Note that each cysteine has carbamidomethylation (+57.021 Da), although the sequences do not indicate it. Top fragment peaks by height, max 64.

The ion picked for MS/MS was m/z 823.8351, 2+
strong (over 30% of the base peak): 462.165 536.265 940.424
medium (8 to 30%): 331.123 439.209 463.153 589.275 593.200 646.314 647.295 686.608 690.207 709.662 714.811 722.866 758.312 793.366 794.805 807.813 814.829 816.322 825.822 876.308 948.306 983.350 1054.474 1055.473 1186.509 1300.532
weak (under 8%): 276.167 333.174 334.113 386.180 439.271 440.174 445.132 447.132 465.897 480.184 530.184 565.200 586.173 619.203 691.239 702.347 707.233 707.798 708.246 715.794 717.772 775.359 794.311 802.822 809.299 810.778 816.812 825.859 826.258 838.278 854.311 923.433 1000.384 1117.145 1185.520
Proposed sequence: MSQDMNFEQPYEK [99%]
Modified residues: none
Elemental formula: C70H103N17O25S2
Monoisotopic mass: 1645.6752 Da
Matched intensity: 55%
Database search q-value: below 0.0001
Precursor neutral mass: 1645.656 Da
Order not fixed by the main ion series: Y11-K13
Interpreted peaks:
m/z 536.265: y4
m/z 940.424: y7
m/z 462.165: b4
m/z 1055.473: y8 isotope
m/z 793.366: y6
m/z 1054.474: y8
m/z 714.811: y11++
m/z 814.829: precursor-H2O++
m/z 331.123: int SQD
m/z 593.200: b5
m/z 646.314: y5-H2O
m/z 647.295: y5-NH3
m/z 439.209: y3
m/z 758.312: y12++
m/z 1300.532: y10
m/z 983.350: b8
m/z 690.207: b6-NH3
m/z 775.359: y6-H2O
m/z 1185.520: y9
m/z 707.233: b6
m/z 445.132: b4-NH3
m/z 854.311: b7

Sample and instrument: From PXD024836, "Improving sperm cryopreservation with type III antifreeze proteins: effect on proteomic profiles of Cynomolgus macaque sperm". The sample: organism: Macaca fascicularis; material: sperm. The protease here was trypsin. Source instrument: timsTOF Pro.